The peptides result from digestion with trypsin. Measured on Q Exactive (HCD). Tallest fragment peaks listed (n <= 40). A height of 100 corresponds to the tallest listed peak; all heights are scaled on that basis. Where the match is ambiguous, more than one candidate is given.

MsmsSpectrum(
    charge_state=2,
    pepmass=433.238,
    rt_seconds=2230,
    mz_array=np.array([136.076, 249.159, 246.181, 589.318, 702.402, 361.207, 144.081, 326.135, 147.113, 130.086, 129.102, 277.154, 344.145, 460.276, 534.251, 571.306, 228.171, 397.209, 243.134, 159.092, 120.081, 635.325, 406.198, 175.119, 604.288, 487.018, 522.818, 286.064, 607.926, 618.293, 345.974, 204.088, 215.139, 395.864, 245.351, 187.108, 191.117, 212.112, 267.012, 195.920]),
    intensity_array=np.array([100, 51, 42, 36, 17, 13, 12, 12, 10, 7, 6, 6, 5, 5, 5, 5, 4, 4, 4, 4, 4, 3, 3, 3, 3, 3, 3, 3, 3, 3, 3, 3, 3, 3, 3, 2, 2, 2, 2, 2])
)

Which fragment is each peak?
147.113 -> y1, 246.181 -> y2, 361.207 -> y3, 460.276 -> y4, 589.318 -> y5, 702.402 -> y6, 277.154 -> b2, 406.198 -> b3, 129.102 -> y1-H2O, 130.086 -> y1-NH3, 228.171 -> y2-H2O, 571.306 -> y5-H2O, 249.159 -> a2, 215.139 -> internal LE-CO, 243.134 -> internal LE, 326.135 -> internal EVD-H2O, 344.145 -> internal EVD, 136.076 -> Imm-Y

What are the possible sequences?
YLEVDVK
Confidence: confident, 99%

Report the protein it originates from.
Photosynthetic reaction center subunit H (THSYN_31405, A0A2K8UJT6), residues 177 to 183.

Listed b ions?
b2 and b3.